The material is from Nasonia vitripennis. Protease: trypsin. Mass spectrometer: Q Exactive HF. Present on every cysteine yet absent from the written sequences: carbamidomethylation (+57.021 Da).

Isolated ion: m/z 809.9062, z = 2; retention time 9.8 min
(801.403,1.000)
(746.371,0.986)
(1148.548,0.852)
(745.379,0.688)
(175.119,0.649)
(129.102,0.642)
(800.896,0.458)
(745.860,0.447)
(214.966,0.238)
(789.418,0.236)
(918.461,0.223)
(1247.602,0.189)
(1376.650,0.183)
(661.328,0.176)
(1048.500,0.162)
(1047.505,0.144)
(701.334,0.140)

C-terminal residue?
Arginine, written R.

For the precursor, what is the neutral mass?
Multiplying (m/z − 1.00728) by 2 gives a neutral mass of 1617.798 Da.

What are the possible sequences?
KNEVTEEKNGTVDR
Match probability: 0.99

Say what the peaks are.
175.12 y_1; 661.33 y_6; 789.42 y_7; 918.46 y_8; 1047.51 y_9; 1148.55 y_10; 1247.60 y_11; 1376.65 y_12; 745.86 y_13^2; 701.33 b_6; 800.90 p-H2O^2; 801.40 p-NH3^2; 1048.50 y_9+i

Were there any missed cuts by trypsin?
Total missed: 2 (after K1 and K8).

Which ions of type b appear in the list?
b6.

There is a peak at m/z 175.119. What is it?
Ion: y_1. m/z: 175.119. Corresponds to the last residue (R), charge 1+.

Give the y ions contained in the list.
y1, y6, y7, y8, y9, y10, y11, y12 and y13.